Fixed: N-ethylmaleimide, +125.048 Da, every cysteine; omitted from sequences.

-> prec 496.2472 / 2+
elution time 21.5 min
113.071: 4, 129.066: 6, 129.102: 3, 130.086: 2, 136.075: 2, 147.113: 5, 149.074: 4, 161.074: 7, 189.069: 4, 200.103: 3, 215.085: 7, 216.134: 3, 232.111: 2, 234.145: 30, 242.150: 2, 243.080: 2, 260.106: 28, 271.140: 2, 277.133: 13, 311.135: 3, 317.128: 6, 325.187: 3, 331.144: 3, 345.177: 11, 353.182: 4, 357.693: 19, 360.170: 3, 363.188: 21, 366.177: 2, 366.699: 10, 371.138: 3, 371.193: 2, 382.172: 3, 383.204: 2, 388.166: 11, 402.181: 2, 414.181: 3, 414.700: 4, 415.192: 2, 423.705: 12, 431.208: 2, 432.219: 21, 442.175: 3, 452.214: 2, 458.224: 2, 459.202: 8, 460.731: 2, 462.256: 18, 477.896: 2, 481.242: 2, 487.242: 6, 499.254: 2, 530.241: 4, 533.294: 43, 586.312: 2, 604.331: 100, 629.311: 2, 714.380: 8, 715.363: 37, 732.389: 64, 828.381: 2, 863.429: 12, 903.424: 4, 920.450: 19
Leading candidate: AGMQAAVESK
ID confidence: firm
Monoisotopic mass: 990.4804 Da; Precursor error: -0.6 ppm; Matched intensity: 89%; Backbone bonds with an ion: 9 of 9; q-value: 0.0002
Labelled peaks:
* 129.066 = b2
* 129.102 = y1-H2O
* 130.086 = y1-NH3
* 147.113 = y1
* 161.074 = int GM-CO
* 189.069 = int GM
* 200.103 = int QA
* 216.134 = y2-H2O
* 232.111 = a3
* 234.145 = y2
* 242.150 = int AAV
* 260.106 = b3
* 271.140 = int QAA
* 317.128 = int GMQ
* 331.144 = int MQA
* 345.177 = y3-H2O
* 357.693 = y7-H2O++
* 360.170 = a4
* 363.188 = y3
* 366.699 = y7++
* 371.138 = b4-NH3
* 371.193 = int AAVE
* 388.166 = b4
* 402.181 = int MQAA
* 423.705 = y8-NH3++
* 431.208 = a5
* 432.219 = y8++
* 442.175 = b5-NH3
* 452.214 = y9-NH3++
* 459.202 = b5
* 460.731 = y9++
* 462.256 = y4
* 487.242 = precursor-H2O++
* 530.241 = b6
* 533.294 = y5
* 604.331 = y6
* 629.311 = b7
* 714.380 = y7-H2O
* 715.363 = y7-NH3
* 732.389 = y7
* 863.429 = y8
* 903.424 = y9-NH3
* 920.450 = y9

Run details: Organisms in this study: Yarrowia lipolytica and Rhodotorula toruloides. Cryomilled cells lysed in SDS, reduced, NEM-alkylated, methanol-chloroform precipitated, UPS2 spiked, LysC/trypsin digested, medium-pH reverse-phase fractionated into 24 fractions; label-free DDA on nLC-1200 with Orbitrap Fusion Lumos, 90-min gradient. Sample conditions: strain: IFO0880; material: cells; method: label-free data-dependent acquisition, Orbitrap Fusion Lumos. Protein digestion was performed with trypsin. Fragment ions were generated by HCD.